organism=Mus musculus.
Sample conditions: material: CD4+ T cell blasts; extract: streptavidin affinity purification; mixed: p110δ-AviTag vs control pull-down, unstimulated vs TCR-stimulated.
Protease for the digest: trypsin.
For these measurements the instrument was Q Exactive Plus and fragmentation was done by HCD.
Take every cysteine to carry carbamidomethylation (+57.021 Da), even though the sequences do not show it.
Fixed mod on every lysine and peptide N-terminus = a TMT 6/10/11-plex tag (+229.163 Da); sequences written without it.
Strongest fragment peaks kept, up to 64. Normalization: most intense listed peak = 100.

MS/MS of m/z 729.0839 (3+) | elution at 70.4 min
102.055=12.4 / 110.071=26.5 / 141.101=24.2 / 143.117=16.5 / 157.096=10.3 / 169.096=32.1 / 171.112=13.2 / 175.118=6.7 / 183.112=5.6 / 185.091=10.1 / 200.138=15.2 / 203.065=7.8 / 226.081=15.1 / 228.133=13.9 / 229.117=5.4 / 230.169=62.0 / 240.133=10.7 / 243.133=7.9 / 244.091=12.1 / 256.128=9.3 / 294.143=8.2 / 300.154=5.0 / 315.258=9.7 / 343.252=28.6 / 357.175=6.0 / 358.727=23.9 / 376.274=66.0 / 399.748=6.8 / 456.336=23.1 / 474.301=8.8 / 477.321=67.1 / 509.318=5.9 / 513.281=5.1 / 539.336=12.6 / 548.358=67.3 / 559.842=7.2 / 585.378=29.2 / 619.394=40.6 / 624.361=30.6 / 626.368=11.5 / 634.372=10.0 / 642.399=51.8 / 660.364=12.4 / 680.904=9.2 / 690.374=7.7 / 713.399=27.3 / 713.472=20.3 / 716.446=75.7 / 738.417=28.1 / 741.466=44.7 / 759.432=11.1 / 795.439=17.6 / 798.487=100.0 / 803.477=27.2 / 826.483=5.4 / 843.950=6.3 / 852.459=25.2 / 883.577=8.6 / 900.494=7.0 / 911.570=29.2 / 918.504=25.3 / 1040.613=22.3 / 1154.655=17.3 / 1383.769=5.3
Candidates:
#1 LLEGVGLENLDSPAATK, 99%
Elemental formula: C91[13C]8H167N21[15N]2O31
Mass error: -5.0 ppm
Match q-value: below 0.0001
Protein: DnaJ heat shock protein family (Hsp40) member C13 (Dnajc13, D4AFX7)
Protein positions: 2145-2161
Observed mass: 2184.230 Da
Annotation:
102.055=12.4 "immonium E" / 110.071=26.5 "unassigned" / 141.101=24.2 "internal PA-CO" / 143.117=16.5 "internal GL-CO" / 157.096=10.3 "internal GV" / 169.096=32.1 "internal PA" / 171.112=13.2 "internal GL" / 175.118=6.7 "unassigned" / 183.112=5.6 "unassigned" / 185.091=10.1 "internal SP" / 200.138=15.2 "internal NL-CO" / 203.065=7.8 "internal DS" / 226.081=15.1 "internal EN-H2O" / 228.133=13.9 "internal NL" / 229.117=5.4 "internal LD" / 230.169=62.0 "whole tag" / 240.133=10.7 "internal PAA" / 243.133=7.9 "internal LE" / 244.091=12.1 "internal EN" / 256.128=9.3 "internal SPA" / 294.143=8.2 "unassigned" / 300.154=5.0 "internal LEG" / 315.258=9.7 "a1" / 343.252=28.6 "b1" / 357.175=6.0 "internal LEN" / 358.727=23.9 "y5(2+)" / 376.274=66.0 "y1" / 399.748=6.8 "unassigned" / 456.336=23.1 "b2" / 474.301=8.8 "unassigned" / 477.321=67.1 "y2" / 509.318=5.9 "unassigned" / 513.281=5.1 "unassigned" / 539.336=12.6 "unassigned" / 548.358=67.3 "y3" / 559.842=7.2 "unassigned" / 585.378=29.2 "b3" / 619.394=40.6 "y4" / 624.361=30.6 "unassigned" / 626.368=11.5 "unassigned" / 634.372=10.0 "unassigned" / 642.399=51.8 "b4" / 660.364=12.4 "unassigned" / 680.904=9.2 "unassigned" / 690.374=7.7 "unassigned" / 713.399=27.3 "unassigned" / 713.472=20.3 "a5" / 716.446=75.7 "y5" / 738.417=28.1 "unassigned" / 741.466=44.7 "b5" / 759.432=11.1 "unassigned" / 795.439=17.6 "unassigned" / 798.487=100.0 "b6" / 803.477=27.2 "y6" / 826.483=5.4 "unassigned" / 843.950=6.3 "unassigned" / 852.459=25.2 "unassigned" / 883.577=8.6 "a7" / 900.494=7.0 "y7-H2O" / 911.570=29.2 "b7" / 918.504=25.3 "y7" / 1040.613=22.3 "b8" / 1154.655=17.3 "b9" / 1383.769=5.3 "unassigned"